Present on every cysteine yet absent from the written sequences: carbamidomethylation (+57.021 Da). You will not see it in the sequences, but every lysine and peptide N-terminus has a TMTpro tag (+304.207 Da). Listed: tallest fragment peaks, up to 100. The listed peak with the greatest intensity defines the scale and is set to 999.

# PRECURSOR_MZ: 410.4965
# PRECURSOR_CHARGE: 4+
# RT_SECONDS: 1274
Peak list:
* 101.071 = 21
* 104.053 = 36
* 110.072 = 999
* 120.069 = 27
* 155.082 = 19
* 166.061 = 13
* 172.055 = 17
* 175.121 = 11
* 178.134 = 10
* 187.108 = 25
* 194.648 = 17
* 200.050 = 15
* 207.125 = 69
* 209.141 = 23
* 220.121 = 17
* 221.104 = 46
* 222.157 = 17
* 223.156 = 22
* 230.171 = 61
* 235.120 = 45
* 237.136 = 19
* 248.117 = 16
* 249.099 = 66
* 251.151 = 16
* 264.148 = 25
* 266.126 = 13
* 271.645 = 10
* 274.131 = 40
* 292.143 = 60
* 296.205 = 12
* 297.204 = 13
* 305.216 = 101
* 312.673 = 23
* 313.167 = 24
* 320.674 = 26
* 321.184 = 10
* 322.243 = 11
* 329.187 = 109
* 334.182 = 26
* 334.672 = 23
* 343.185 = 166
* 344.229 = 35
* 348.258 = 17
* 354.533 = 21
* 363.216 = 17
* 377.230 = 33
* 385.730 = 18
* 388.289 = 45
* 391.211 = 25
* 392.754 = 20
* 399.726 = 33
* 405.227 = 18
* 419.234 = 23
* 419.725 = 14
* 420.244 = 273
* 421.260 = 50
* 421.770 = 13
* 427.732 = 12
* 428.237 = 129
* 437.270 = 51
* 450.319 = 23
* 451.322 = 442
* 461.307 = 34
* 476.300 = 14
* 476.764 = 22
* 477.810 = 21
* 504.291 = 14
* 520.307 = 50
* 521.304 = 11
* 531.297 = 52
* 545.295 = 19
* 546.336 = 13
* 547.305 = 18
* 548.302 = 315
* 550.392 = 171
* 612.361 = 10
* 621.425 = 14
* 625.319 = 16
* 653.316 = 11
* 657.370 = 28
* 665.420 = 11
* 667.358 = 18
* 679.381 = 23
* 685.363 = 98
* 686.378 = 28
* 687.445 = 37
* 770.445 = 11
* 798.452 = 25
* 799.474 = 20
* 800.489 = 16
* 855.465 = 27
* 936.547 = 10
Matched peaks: immonium Q = 101.071 | immonium H = 110.072 | int GP = 155.082 | int PH-CO = 207.125 | int HV-CO = 209.141 | int HL-CO = 223.156 | int PH = 235.120 | int HV = 237.136 | int HL = 251.151 | int QH = 266.126 | int GPH = 292.143 | tag ion = 305.216 | b3-H2O^2 = 334.182 | b3-NH3^2 = 334.672 | b3^2 = 343.185 | y3^2 = 344.229 | b4-NH3^2 = 391.211 | y4^2 = 392.754 | b4^2 = 399.726 | int HLGP = 405.227 | b5-H2O^2 = 419.234 | b5-NH3^2 = 419.725 | b1 = 420.244 | b5^2 = 428.237 | y1 = 451.322 | b6^2 = 476.764 | y6^2 = 477.810 | a2 = 520.307 | b7^2 = 545.295 | y7^2 = 546.336 | b2 = 548.302 | y2 = 550.392 | a3 = 657.370 | b3-H2O = 667.358 | b3 = 685.363 | y3 = 687.445 | b4 = 798.452 | b5 = 855.465
Candidate sequences:
1) DQHLGPHVK (confident)
Modified residues: only the fixed ones; Theoretical neutral mass: 1637.9499 Da; Backbone bonds with an ion: 8 of 8; Protein match: RIMS-binding protein 2 (Rimbp2, Q80U40); Location: 624-632; Taxon: Mus musculus; Order not fixed by the main ion series: none

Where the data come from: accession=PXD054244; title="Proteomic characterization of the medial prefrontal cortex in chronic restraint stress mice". The sample is from Mus musculus. Conditions of this sample: material: medial prefrontal cortex. For digestion, trypsin was used. These spectra were measured on Orbitrap Fusion Lumos.